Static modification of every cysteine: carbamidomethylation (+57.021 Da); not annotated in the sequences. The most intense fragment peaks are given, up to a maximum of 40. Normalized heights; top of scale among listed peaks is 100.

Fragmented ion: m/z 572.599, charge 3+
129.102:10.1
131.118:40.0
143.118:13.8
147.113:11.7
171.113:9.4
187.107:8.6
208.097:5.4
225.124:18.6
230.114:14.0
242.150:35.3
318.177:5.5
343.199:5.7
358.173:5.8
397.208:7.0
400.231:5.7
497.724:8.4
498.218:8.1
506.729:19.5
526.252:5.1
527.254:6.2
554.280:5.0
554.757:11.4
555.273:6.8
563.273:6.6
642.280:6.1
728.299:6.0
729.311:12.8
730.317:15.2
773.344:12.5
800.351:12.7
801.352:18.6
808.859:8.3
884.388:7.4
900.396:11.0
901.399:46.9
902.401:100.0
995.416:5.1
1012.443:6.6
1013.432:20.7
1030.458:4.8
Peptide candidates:
  VATNSEDHDAASSIGNK, 0.90
Mods: none | Elemental formula: C68H110N22O30 | Cleavages seen: 4 of 16 | Source protein: Biorientation of chromosomes in cell division 1 like 1 (BOD1L1, A0A8V0Y0I4) | Location: 2356-2372
Fragment annotation: y1-18 = 129.102; a2 = 143.118; y1 = 147.113; b2 = 171.113; y3 = 318.177; y15^2 = 773.344; y16-17^2 = 800.351; y16^2 = 808.859
Another precursor seems to contribute: LQTASDESYK (2+), giving b2 = 242.150; b3 = 343.199; y3 = 397.208; y4 = 526.252; y8 = 900.396

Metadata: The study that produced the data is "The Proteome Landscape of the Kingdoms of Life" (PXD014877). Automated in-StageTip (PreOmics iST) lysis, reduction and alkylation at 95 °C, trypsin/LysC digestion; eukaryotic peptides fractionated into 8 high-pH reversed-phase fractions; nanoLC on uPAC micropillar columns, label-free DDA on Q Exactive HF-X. The digest was prepared with trypsin. Fragmentation method: HCD.